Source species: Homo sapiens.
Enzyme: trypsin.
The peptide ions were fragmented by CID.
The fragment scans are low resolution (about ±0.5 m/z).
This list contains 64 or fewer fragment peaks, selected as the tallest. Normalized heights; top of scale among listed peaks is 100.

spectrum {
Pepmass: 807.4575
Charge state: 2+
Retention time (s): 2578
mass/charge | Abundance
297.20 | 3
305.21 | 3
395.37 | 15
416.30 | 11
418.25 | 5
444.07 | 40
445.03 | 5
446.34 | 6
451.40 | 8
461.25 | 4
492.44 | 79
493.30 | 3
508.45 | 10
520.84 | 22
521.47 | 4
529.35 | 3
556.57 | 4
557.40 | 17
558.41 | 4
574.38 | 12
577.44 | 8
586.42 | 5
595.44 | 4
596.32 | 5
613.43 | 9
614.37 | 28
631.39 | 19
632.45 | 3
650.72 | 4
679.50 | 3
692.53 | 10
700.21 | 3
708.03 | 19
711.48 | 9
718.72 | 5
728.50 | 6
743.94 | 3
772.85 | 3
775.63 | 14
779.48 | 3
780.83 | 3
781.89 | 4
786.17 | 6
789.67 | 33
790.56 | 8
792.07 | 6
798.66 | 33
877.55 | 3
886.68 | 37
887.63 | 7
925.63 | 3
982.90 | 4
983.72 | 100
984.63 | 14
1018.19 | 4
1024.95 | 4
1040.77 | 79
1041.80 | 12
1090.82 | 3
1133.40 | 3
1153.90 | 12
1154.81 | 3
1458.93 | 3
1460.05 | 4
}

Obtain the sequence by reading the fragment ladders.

Precursor at m/z 807.4575 and 2+, hence neutral mass 1612.900 Da.

y series | from C-terminus | start H2O + H+ (19.018):
y1 451.40: +432.38 = K(+304.21)
y2 508.45: +57.05 = G
y3 595.44: +86.99 = S
y4 692.53: +97.09 = P
y5 789.67: +97.14 = P
y6 886.68: +97.01 = P
y7 983.72: +97.04 = P
y8 1040.77: +57.05 = G
y9 1153.90: +113.13 = L/I
From the final y ion to the full peptide (MH+): 460.01 = an open gap

Beginning at a proton (1.007), read the b ions from the N-terminus:
b ion 461.25: +460.24 = an open gap
b ion 574.38: +113.13 = L/I
b ion 631.39: +57.01 = G
b ion 728.50: +97.11 = P

Together the steps give <460.24>LGPPPPSGK[TMTpro], with each open stretch written as its mass. Each L may be isoleucine.

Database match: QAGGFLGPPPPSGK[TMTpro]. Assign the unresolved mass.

QAGGF weighs 460.207, for the gap of 460.24.
The peptide's calculated mass is 1612.890 Da.

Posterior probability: 99%
Ion assignments: b4-NH3 297.20; y1 451.40; b5 461.25; y7²⁺ 492.44; y2 508.45; y8²⁺ 520.84; b6-NH3 557.40; b6-NH3 M+1 558.41; b6 574.38; y3 595.44; b7-H2O 613.43; b7-NH3 614.37; b7 631.39; b7 M+1 632.45; y11²⁺ 679.50; y4 692.53; y12²⁺ 708.03; b8-NH3 711.48; b8 728.50; y5 789.67; y5 M+1 790.56; prec-H2O²⁺ 798.66; y6 886.68; y6 M+1 887.63; y7 983.72; y7 M+1 984.63; y8 1040.77; y8 M+1 1041.80; y9 1153.90; y9 M+1 1154.81